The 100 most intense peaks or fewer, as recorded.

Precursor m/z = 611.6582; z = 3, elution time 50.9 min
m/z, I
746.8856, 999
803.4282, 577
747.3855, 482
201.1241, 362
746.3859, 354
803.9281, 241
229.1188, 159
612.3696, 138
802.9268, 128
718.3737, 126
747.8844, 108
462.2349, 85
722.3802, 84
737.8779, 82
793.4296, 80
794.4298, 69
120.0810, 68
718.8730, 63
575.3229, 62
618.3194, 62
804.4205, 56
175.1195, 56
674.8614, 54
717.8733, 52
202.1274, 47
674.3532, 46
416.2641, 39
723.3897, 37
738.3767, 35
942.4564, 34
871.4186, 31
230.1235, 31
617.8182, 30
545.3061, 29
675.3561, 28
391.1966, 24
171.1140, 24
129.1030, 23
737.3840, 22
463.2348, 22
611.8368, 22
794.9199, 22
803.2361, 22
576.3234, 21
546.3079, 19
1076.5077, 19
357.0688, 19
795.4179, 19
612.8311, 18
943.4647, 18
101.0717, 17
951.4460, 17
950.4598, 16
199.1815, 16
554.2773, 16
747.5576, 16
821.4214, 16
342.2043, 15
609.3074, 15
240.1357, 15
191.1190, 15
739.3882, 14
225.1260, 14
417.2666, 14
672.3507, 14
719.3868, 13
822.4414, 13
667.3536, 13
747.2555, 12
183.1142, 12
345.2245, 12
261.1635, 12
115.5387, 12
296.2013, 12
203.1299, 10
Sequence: DLIGSLQREFEEAVAR
Estimated confidence: firm, 99%
Could also be: -
Precursor error: +5.4 ppm
Cleavages seen: 11 of 15
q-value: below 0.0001
Assigned peaks:
201.12: a2
746.39: y13++
229.12: b2
802.93: y14++
737.88: y13-NH3++
120.08: immonium F
175.12: y1
717.87: y12++
202.13: a2 iso1
674.35: y6
416.26: y4
738.38: y13-NH3++ iso1
230.12: b2 iso1
617.82: y10++
545.31: y5
675.36: y6 iso1
737.38: y13-H2O++
546.31: y5 iso1
101.07: immonium Q
950.46: y8
821.42: y7
342.20: b3
609.31: y10-NH3++
417.27: y4 iso1
345.22: y3
203.13: a2 iso2
Apparently also in the isolation window: LGSAQDIADAVAFLASER [z=3] - b2 171.11, y3 391.20, y4 462.23, b9 871.42, b10 942.46

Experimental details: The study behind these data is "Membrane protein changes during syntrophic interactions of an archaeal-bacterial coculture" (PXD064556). The study's record names Nitratidesulfovibrio vulgaris str. Hildenborough and Methanococcus maripaludis S2. Conditions of this sample: material: whole cells; medium: CCMA medium, anaerobic, 37 °C; time: stationary phase. Proteolytic enzyme: trypsin. Which instrument and fragmentation? Orbitrap Exploris 480 and HCD.